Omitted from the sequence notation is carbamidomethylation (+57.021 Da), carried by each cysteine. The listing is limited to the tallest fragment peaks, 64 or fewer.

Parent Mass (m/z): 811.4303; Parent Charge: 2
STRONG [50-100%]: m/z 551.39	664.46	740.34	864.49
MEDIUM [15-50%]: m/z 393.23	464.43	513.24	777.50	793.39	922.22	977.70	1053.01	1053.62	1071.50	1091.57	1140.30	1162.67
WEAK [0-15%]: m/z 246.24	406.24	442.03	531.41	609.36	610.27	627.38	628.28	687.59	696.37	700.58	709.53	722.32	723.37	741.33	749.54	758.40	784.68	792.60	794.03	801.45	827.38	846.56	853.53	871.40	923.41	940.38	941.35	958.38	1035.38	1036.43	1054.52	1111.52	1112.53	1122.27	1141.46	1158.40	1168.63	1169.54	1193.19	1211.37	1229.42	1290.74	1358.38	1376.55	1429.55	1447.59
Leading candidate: ETTQANLSLLSAFAR
Est. probability: 99%
Could also be: nothing close
Chemical formula: C70H116N20O24; Mass error: -0.7 ppm; Bond coverage: 13 of 14; From protein: HUPF2 (B1250G12.14, Q6H470); Location: 204-218; Taxon: Oryza sativa; Measured neutral mass: 1620.846 Da; Residues the ladder does not order: E1-T2
Marked peaks: {"246.24": "y2", "393.23": "y3", "442.03": "b4-H2O", "464.43": "y4", "513.24": "b5-H2O", "531.41": "b5", "551.39": "y5", "627.38": "b6-H2O", "628.28": "b6-NH3", "664.46": "y6", "687.59": "y13-H2O²⁺", "696.37": "y13²⁺", "740.34": "b7-H2O", "758.40": "b7", "777.50": "y7", "827.38": "b8-H2O", "846.56": "y8-H2O", "864.49": "y8", "940.38": "b9-H2O", "958.38": "b9", "977.70": "y9", "1053.62": "b10-H2O", "1054.52": "b10-H2O isotope", "1071.50": "b10", "1091.57": "y10", "1158.40": "b11", "1162.67": "y11", "1290.74": "y12", "1376.55": "b13", "1447.59": "b14"}

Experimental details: The origin of the sample is Oryza sativa. Peptides were generated by digestion with trypsin. The instrument used was LTQ Orbitrap. Fragments were measured at unit resolution, so match them within 0.5 m/z.